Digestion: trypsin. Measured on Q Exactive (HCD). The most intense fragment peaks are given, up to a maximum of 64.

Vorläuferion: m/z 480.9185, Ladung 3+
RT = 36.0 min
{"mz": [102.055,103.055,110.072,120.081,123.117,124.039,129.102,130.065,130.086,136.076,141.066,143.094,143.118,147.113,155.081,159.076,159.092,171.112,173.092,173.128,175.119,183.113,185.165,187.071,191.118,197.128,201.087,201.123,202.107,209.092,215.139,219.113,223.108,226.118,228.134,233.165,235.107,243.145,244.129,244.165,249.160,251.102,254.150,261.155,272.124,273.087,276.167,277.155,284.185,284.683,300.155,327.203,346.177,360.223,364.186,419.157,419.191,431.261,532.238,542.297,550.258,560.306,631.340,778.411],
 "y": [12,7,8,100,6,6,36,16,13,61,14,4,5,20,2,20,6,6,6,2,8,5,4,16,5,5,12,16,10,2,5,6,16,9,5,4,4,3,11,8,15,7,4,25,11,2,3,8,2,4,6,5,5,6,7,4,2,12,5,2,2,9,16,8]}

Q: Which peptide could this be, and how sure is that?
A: GEISYLFAEAVNK
Probability correct: 99%

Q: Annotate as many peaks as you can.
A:
* 147.113 = y1+
* 261.155 = y2+
* 360.223 = y3+
* 431.261 = y4+
* 560.306 = y5+
* 631.340 = y6+
* 778.411 = y7+
* 187.071 = b2+
* 300.155 = b3+
* 129.102 = y1-H2O+
* 130.086 = y1-NH3+
* 243.145 = y2-H2O+
* 244.129 = y2-NH3+
* 542.297 = y5-H2O+
* 532.238 = b5-H2O+
* 159.076 = a2+
* 143.118 = internal AV-CO
* 171.112 = internal AV
* 173.092 = internal AE-CO
* 173.128 = internal IS-CO
* 183.113 = internal IS-H2O
* 191.118 = internal FA-CO
* 201.087 = internal AE
* 201.123 = internal IS
* 219.113 = internal FA
* 223.108 = internal SY-CO
* 249.160 = internal YL-CO
* 251.102 = internal SY
* 272.124 = internal AEA
* 277.155 = internal YL
* 346.177 = internal ISY-H2O
* 364.186 = internal ISY
* 419.191 = internal FAEA
* 102.055 = immonium E
* 120.081 = immonium F
* 136.076 = immonium Y